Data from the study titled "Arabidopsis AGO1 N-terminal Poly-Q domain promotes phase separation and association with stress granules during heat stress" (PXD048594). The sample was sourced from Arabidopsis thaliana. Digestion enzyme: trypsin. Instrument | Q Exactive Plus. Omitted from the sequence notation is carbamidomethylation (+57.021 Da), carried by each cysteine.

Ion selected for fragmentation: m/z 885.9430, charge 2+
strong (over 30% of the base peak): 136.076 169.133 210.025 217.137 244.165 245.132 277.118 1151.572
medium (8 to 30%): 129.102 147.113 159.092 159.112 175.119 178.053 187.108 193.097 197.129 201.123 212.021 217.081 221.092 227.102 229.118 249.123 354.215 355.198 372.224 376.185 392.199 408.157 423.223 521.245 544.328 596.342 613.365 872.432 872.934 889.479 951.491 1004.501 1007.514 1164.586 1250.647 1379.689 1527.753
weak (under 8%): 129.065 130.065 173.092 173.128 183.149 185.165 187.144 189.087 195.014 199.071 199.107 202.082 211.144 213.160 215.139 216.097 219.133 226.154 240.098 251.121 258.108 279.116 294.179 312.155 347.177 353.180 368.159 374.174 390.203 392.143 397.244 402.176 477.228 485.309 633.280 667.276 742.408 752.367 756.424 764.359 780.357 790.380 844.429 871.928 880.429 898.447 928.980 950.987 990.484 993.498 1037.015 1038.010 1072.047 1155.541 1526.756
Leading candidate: LMFEVFDFEQIQPK, 99%
Formula: C84H123N17O23S | Mass error: +0.9 ppm | Explained intensity: 35% | Bond coverage: 12 of 13 | Observed mass: 1769.871 Da | Residues whose order the peaks leave open: L1-M2
Ion assignments: 129.102 -> y1-H2O, 147.113 -> y1, 217.137 -> a2, 226.154 -> y2-H2O, 244.165 -> y2, 245.132 -> b2, 354.215 -> y3-H2O, 355.198 -> y3-NH3, 372.224 -> y3, 376.185 -> int(FEV), 392.143 -> int(DFE), 392.199 -> b3, 408.157 -> int(MFE), 485.309 -> y4, 521.245 -> b4, 596.342 -> y5-NH3, 613.365 -> y5, 742.408 -> y6, 889.479 -> y7, 1004.501 -> y8, 1151.572 -> y9, 1250.647 -> y10, 1379.689 -> y11, 1526.756 -> y12, 1527.753 -> y12 isotope